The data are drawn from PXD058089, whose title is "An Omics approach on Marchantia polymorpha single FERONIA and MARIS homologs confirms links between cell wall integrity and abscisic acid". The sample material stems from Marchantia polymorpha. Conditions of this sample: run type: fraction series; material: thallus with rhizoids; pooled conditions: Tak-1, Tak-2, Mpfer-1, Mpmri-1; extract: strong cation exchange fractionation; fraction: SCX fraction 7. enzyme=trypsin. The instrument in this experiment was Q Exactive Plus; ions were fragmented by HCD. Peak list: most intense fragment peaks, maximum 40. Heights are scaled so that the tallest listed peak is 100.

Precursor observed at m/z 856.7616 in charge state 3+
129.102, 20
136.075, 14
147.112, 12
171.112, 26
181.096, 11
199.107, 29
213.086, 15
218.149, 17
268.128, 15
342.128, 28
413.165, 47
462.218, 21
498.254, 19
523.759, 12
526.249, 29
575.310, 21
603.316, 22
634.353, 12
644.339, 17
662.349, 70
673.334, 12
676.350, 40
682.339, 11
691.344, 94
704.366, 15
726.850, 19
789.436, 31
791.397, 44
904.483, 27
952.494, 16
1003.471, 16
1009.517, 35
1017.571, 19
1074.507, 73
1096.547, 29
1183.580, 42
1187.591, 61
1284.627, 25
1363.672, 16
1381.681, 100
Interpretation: SKFEGIPDEALPTSSGYLTIDEAK
Confidence: 0.99
Also possible: nothing close
Formula: C114H178N26O41 | Theoretical neutral mass: 2567.2643 Da | Mass error: -0.5 ppm | Explained intensity: 80% | Bond coverage: 13 of 23 | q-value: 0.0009 | Organism: Marchantia polymorpha | Measured neutral mass: 2567.263 Da | Order not fixed by the main ion series: S1-I6, P7-E9, P12-T13, T19-I20, D21-E22
Ions assigned: y1-H2O = 129.102, Y immonium = 136.075, y1 = 147.112, int(GI) = 171.112, b2-NH3 = 199.107, int(PD) = 213.086, y2 = 218.149, int(PDE) = 342.128, int(PDEA) = 413.165, y4 = 462.218, int(PDEAL) = 526.249, a6 = 634.353, b6-H2O = 644.339, b6 = 662.349, y6 = 676.350, y13-H2O++ = 682.339, y13++ = 691.344, y7 = 789.436, y8 = 952.494, b9 = 1003.471, y9 = 1009.517, b10 = 1074.507, y10 = 1096.547, y11 = 1183.580, b11 = 1187.591, p++ = 1284.627, y13-H2O = 1363.672, y13 = 1381.681